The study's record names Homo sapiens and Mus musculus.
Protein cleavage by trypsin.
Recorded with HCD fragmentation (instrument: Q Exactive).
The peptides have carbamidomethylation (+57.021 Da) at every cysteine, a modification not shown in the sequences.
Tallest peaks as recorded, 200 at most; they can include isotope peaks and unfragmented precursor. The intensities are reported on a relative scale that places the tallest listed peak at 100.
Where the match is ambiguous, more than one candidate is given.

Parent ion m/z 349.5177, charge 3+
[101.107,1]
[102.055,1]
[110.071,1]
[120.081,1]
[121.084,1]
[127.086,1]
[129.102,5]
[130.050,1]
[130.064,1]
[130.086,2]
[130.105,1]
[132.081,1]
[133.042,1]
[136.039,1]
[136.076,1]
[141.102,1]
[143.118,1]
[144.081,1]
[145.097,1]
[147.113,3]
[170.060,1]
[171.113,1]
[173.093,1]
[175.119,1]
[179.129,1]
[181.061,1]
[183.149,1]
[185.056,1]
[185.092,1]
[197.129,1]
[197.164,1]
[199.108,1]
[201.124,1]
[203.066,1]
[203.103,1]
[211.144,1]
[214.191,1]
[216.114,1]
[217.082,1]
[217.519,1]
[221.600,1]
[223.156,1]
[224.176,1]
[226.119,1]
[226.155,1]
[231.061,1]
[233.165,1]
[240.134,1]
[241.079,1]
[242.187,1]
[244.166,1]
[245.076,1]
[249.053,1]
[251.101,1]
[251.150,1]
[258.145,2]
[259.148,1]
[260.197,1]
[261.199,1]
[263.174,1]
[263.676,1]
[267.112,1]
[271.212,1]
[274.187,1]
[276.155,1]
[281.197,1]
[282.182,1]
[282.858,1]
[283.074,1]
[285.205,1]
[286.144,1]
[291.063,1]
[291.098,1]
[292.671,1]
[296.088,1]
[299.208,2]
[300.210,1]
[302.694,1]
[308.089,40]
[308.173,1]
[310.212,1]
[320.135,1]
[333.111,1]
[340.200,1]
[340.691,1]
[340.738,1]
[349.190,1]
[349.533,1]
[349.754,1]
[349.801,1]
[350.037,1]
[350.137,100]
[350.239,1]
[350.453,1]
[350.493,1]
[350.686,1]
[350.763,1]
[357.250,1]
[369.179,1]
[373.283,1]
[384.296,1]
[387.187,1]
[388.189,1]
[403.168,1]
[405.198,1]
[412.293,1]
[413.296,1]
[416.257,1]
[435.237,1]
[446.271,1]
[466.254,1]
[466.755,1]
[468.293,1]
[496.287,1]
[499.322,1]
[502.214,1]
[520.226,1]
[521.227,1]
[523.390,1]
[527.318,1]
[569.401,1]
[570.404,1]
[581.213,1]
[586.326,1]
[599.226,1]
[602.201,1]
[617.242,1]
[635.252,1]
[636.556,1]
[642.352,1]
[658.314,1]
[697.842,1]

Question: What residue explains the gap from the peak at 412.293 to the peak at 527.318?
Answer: Between the peaks lies a gap of 115.025, matching aspartate (D), for which the residue mass is 115.027.

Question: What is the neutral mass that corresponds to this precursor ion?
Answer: Result 1045.531 Da; calc: (m/z − 1.00728) × 3.

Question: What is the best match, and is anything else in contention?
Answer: KIGLDDEEK
Confidence: very strong
Runners-up: -

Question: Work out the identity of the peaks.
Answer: 147.113 -> y1; 276.155 -> y2; 405.198 -> y3; 203.103 -> y3(2+); 520.226 -> y4; 635.252 -> y5; 242.187 -> b2; 299.208 -> b3; 412.293 -> b4; 527.318 -> b5; 642.352 -> b6; 129.102 -> y1-H2O; 130.086 -> y1-NH3; 258.145 -> y2-H2O; 387.187 -> y3-H2O; 502.214 -> y4-H2O; 617.242 -> y5-H2O; 224.176 -> b2-H2O; 281.197 -> b3-H2O; 282.182 -> b3-NH3; 141.102 -> b3-H2O(2+); 101.107 -> a1; 214.191 -> a2; 271.212 -> a3; 384.296 -> a4; 499.322 -> a5; 102.055 -> Imm-E; 259.148 -> y2-H2O M+1; 300.210 -> b3 M+1; 388.189 -> y3-H2O M+1; 413.296 -> b4 M+1; 521.227 -> y4 M+1

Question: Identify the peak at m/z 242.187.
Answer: The peak at m/z 242.187 belongs to b2, i.e. the first 2 residues (KI), charge 1+.

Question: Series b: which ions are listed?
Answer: b2, b3, b4, b5 and b6.

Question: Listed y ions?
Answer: y1, y2, y3, y4 and y5.